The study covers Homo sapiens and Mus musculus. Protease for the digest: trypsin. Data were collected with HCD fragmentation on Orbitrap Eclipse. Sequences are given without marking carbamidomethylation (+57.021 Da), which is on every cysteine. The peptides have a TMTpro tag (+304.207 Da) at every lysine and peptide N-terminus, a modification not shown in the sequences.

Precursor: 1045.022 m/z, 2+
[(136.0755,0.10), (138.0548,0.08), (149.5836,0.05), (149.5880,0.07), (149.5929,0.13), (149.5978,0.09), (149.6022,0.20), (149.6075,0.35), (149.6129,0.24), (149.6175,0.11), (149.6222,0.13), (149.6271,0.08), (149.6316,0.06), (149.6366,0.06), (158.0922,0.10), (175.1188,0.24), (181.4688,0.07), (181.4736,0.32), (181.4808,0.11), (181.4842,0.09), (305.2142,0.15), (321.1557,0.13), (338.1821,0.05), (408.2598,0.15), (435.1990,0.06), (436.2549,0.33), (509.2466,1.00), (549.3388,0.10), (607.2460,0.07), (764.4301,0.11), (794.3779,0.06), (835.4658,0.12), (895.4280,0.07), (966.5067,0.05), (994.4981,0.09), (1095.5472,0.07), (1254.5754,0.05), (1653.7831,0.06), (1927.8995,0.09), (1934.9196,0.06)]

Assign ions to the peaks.
| m/z | ion |
|---|---|
| 175.1188 | y1+ +R |
| 338.1821 | y2+ +Y |
| 509.2466 | y4+ +GN |
| 794.3779 | y7+ +GLD |
| 895.4280 | y8+ +T |
| 994.4981 | y9+ +V |
| 1254.5754 | y11+ +ME |
| 1653.7831 | y15+ |
| 436.2549 | b1+ +M |
| 549.3388 | b2+ +L |
| 764.4301 | b4+ +TN |
| 835.4658 | b5+ +A |
| 966.5067 | b6+ +M |
| 1095.5472 | b7+ +E |
| 158.0922 | y1-NH3+ |
| 321.1557 | y2-NH3+ |
| 435.1990 | y3-NH3+ |
| 607.2460 | y5-NH3+ |
| 408.2598 | a1+ |
| 136.0755 | Y immonium |
| 305.2142 | tag ion |

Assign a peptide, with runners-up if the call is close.
MLTNAMEVTGLDGNYR
Confidence: near certain

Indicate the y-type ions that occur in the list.
y1, y2, y4, y7, y8, y9, y11 and y15.

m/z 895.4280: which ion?
That peak, m/z 895.4280, is y8+: the last 8 residues (TGLDGNYR), charge 1+.

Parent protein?
Serine/threonine-protein kinase mTOR (MTOR, P42345, Homo sapiens), residues 2382 to 2397; it is shared, with other genes numbering 1.